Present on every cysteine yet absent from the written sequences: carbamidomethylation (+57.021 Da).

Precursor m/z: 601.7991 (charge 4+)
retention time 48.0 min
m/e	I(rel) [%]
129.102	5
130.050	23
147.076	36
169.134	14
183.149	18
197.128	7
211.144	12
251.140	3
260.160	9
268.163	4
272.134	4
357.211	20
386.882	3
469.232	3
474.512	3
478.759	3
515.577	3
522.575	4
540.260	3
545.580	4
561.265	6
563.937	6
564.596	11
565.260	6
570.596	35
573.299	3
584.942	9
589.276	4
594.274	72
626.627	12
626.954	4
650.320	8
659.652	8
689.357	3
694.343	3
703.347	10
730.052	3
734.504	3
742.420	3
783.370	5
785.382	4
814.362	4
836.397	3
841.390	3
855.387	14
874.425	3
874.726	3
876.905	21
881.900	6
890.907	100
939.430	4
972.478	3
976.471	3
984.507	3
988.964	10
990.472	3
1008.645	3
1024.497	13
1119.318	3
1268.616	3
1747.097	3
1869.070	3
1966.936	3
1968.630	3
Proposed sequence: RDGKWQNVHFHCSGAPVAPLQ [very high]
Calculated mass: 2403.1655 Da
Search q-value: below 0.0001
Source protein: Calcium/calmodulin-dependent protein kinase type II subunit beta (Camk2b, P28652)
Protein's organism: Mus musculus
Order taken from the database: R1-D2, G3-V8, H9-F10, S13-G14
What each peak is: y1 147.08, y2 260.16, y3 357.21, b2 272.13, b8 984.51, b10 1268.62, b11++ 703.35, b11+++ 469.23, b12++ 783.37, b12+++ 522.58, b14++ 855.39, b14+++ 570.60, b15++ 890.91, b15+++ 594.27, b16++ 939.43, b16+++ 626.63, b17++ 988.96, b17+++ 659.65, b18++ 1024.50, y1-NH3 130.05, b11-H2O++ 694.34, b15-H2O++ 881.90, internal PV-CO 169.13, internal PL-CO 183.15, internal PV 197.13, internal PL 211.14

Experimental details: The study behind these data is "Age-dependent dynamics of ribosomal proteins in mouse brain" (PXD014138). The specimen is from Mus musculus. Sample conditions: strain: CD-1 IGS. Proteins were subjected to digestion with trypsin. Instrument | Orbitrap Fusion.